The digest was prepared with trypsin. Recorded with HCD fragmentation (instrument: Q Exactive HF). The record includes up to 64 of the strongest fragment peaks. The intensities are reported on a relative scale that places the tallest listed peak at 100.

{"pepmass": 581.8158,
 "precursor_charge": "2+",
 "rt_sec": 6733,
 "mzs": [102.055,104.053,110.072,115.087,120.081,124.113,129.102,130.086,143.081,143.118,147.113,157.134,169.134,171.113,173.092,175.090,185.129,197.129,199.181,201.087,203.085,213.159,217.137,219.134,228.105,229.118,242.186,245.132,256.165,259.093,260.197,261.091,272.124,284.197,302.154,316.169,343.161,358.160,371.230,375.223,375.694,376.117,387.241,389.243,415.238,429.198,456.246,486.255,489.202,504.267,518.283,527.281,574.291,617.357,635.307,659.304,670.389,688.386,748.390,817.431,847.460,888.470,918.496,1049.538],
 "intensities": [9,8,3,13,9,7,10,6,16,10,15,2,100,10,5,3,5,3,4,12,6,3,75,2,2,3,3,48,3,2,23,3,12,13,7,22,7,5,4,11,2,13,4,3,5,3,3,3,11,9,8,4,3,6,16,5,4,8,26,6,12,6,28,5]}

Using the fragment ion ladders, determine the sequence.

The precursor m/z of 581.8158 at charge 2+ translates to a neutral mass of 1161.617 Da.

Here is the y series, read from the C-terminus and starting from water plus a proton (19.018):
y1 147.113: +128.095 = K
y2 260.197: +113.084 = L/I
y3 375.223: +115.026 = D
y4 504.267: +129.044 = E
y5 635.307: +131.040 = M
y6 748.390: +113.083 = L/I
y7 847.460: +99.070 = V
y8 918.496: +71.036 = A
y9 1049.538: +131.042 = M
Delta (MH+ - last y): 113.09 = L/I

For the b series, read from the N-terminus and start from a proton (1.007):
b2 245.132: +244.125 = possibly F + P, or L/I + M (order not shown)
b3 316.169: +71.037 = A
b4 415.238: +99.069 = V

Assigned peptide LMAVLMEDLK, theoretical mass 1161.614 Da. The steps do not tell L from I, so the letters chosen there are not shown by the ladders.

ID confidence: 99%
Identified fragments:
a2: 217.137
b2: 245.132
y8: 918.496
y6: 748.390
y2: 260.197
b3: 316.169
y5: 635.307
y1: 147.113
internal AVL: 284.197
internal MED: 376.117
y7: 847.460
internal LMED: 489.202
y3: 375.223
internal AV-CO: 143.118
internal AV: 171.113
y1-H2O: 129.102
y4: 504.267
immonium E: 102.055
immonium M: 104.053
internal MAV: 302.154
internal MA: 203.085
y1-NH3: 130.086
b4: 415.238
y9: 1049.538
internal EDL: 358.160
a4: 387.241
y4-H2O: 486.255
internal VL: 213.159
internal MA-CO: 175.090
internal DL: 229.118
y2-H2O: 242.186
internal ME: 261.091
Looks chimeric with: AAEALAATSAAEAVEELK (3+), giving b2 143.081, b3 272.124, b4 343.161, b5 456.246, y4 518.283, b6 527.281, y6 688.386, y7 817.431, y8 888.470